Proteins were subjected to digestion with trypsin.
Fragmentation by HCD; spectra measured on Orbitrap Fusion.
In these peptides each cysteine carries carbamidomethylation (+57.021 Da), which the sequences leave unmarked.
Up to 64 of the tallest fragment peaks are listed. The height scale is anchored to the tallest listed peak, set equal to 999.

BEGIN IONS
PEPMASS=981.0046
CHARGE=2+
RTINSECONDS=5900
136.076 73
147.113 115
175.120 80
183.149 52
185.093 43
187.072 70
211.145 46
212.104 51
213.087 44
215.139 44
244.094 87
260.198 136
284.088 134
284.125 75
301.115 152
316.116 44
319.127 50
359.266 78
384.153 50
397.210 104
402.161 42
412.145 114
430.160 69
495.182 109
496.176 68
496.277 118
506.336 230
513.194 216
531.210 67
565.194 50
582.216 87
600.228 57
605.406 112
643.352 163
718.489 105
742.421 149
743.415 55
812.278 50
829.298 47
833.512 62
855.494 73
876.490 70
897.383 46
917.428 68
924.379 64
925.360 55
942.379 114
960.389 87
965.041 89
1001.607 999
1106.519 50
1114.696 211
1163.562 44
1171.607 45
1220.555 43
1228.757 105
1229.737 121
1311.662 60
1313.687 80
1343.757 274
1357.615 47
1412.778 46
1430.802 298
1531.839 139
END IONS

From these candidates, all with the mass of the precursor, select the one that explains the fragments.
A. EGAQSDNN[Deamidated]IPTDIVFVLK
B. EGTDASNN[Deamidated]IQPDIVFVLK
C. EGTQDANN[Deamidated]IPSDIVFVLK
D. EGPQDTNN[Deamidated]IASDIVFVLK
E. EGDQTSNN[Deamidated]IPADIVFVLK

Final answer: E, EGDQTSNN[Deamidated]IPADIVFVLK. Series b and y, matched ions: 8 for A, 8 for B, 10 for C, 9 for D and 17 for E.

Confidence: fairly high, 85%
Alternatives: EGDQTSN[Deamidated]NIPADIVFVLK [very low, 15%]
Labelled peaks, taking the likeliest candidate: {"y1": 147.113, "int IP-CO": 183.149, "b2": 187.072, "int IP": 211.145, "int DQ": 244.094, "y2": 260.198, "b3-H2O": 284.088, "int PAD": 284.125, "int GDQ": 301.115, "y3": 359.266, "int N[Deamidated]IPA": 397.210, "a4": 402.161, "b4-H2O": 412.145, "b4": 430.160, "int PADIV": 496.277, "y4": 506.336, "b5-H2O": 513.194, "b5": 531.210, "b6-H2O": 600.228, "y5": 605.406, "int PADIVF": 643.352, "y6": 718.489, "b8-H2O": 829.298, "y7": 833.512, "b9-H2O": 942.379, "b9": 960.389, "y9": 1001.607, "y10": 1114.696, "y11": 1229.737, "y12": 1343.757, "y13-H2O": 1412.778, "y13": 1430.802, "y14": 1531.839}